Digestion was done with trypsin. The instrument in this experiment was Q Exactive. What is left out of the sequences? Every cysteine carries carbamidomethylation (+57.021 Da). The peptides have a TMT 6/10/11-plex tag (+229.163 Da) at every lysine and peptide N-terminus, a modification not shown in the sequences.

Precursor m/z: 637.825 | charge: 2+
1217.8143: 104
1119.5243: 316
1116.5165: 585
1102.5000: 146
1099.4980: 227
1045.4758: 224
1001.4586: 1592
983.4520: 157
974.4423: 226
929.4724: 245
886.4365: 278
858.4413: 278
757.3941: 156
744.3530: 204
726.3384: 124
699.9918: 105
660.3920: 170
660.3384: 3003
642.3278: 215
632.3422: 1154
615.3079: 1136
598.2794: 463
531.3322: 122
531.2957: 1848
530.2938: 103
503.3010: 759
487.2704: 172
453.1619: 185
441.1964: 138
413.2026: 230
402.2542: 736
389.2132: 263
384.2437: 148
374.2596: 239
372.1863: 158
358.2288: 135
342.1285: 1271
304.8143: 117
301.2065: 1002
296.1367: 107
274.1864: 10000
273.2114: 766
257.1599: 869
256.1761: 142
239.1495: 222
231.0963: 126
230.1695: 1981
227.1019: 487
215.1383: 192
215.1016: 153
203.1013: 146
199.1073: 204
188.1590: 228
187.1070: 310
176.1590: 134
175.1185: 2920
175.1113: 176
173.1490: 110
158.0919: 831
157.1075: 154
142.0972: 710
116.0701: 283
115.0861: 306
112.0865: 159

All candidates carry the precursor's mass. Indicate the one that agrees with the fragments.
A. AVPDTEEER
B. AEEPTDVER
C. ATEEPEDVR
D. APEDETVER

Selected: C, ATEEPEDVR.

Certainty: 99%
Fragment ions: 112.0865: imm(R-NH3), 157.1075: y1-H2O, 158.0919: y1-NH3, 175.1185: y1, 187.1070: DV-CO internal, 199.1073: EP-CO internal, 203.1013: TE-CO internal, 215.1016: DV internal, 227.1019: EP internal, 230.1695: whole tag, 231.0963: TE internal, 256.1761: y2-H2O, 257.1599: y2-NH3, 273.2114: a1, 274.1864: y2, 301.2065: b1, 342.1285: PED internal, 372.1863: y3-NH3, 374.2596: a2, 384.2437: b2-H2O, 389.2132: y3, 402.2542: b2, 441.1964: PEDV internal, 503.3010: a3, 531.2957: b3, 598.2794: y5-NH3, 615.3079: y5, 632.3422: a4, 642.3278: b4-H2O, 660.3384: b4, 726.3384: y6-H2O, 744.3530: y6, 757.3941: b5, 858.4413: a6, 886.4365: b6, 974.4423: y8, 983.4520: b7-H2O, 1001.4586: b7